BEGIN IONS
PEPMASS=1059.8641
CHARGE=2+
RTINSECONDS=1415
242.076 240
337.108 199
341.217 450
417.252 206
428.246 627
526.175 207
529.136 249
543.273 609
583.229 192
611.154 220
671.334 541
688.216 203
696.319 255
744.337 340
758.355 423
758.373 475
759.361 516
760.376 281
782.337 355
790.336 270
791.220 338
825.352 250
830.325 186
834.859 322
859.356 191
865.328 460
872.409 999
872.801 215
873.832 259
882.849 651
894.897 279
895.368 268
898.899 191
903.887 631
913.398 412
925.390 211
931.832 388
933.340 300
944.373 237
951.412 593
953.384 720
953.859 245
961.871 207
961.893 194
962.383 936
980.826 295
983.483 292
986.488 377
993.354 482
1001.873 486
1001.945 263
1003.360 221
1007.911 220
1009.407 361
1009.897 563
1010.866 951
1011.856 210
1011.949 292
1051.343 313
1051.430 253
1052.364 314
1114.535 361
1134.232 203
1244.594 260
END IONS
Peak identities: y3 (341.217); y4 (428.246); y5 (543.273); y6 (671.334); y7 (758.373); y8 (872.409); y10 (1114.535); y16++ (980.826); b9 (1134.232); y16-H3PO4++ (931.832); prec-H3PO4++ (1010.866); prec-NH3++ (1051.343)
Possible sequences:
1) SASS(ph)DT(ph)S(ph)EELNSQDSPPK - 40%
2) SAS(ph)S(ph)DT(ph)SEELNSQDSPPK - 20%
3) SAS(ph)S(ph)DTS(ph)EELNSQDSPPK - 15%
4) SAS(ph)SDT(ph)S(ph)EELNSQDSPPK - 5%
The site of the modification is ambiguous.
Neutral mass: 2117.714 Da

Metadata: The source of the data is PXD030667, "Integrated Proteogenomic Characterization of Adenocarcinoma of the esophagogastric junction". Origin (species): Homo sapiens. Tissue ground in liquid nitrogen, Triton X-100 lysis, TCA precipitation, trypsin digestion; IMAC phosphopeptide enrichment for phosphoproteome; nanoElute nanoLC on 25 cm C18 column, timsTOF Pro in PASEF mode. The protease here was trypsin.